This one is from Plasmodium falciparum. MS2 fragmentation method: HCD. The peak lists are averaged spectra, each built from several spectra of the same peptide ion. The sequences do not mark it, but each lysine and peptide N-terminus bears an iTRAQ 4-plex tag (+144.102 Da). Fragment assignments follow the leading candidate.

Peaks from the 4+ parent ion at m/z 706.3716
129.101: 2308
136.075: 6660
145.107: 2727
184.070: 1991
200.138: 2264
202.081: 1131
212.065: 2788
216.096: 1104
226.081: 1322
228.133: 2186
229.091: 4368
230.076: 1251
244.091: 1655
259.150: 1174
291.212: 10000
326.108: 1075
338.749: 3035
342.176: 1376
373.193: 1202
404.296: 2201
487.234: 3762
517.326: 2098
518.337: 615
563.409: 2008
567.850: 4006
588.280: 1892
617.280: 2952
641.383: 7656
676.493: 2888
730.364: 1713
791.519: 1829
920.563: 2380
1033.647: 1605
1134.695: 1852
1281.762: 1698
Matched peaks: 291.212 is y1; 563.409 is y2; 676.493 is y3; 338.749 is y3++; 791.519 is y4; 920.563 is y5; 1033.647 is y6; 517.326 is y6++; 1134.695 is y7; 567.850 is y7++; 1281.762 is y8; 641.383 is y8++; 259.150 is b1; 373.193 is b2; 487.234 is b3; 200.138 is int(IN-CO); 216.096 is int(NE-CO); 226.081 is int(NE-H2O); 228.133 is int(IN); 229.091 is int(NN); 244.091 is int(NE); 342.176 is int(INN); 145.107 is intact tag
Proposed peptide: NNNEINNENNNIFTLEDLKK, near certain
Mods: only the fixed ones
Formula: C112[13C]9H196N33[15N]3O41
Calculated mass: 2821.4572 Da
Matched intensity: 71%
Cleavages seen: 11 of 19